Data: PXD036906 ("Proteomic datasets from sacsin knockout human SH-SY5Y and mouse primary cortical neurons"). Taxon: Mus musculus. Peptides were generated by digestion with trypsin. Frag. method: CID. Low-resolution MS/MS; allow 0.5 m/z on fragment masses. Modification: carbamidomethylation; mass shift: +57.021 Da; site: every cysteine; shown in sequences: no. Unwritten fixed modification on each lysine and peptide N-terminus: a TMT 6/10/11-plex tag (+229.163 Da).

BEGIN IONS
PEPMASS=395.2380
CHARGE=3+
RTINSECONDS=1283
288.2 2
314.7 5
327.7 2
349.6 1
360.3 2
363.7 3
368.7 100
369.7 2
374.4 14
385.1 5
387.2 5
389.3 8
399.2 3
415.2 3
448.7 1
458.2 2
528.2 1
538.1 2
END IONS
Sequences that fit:
#1 HTSELVLR 90%
Mods: only the fixed ones | Formula: C49[13C]4H91N14[15N]O15 | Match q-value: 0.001 | Taxon: Mus musculus | Neutral mass: 1182.692 Da | Residues the ladder does not order: H1-L5, V6-R8
Explained peaks: 387.2 is y3, 399.2 is b5(2+), 389.3 is p-H2O(3+)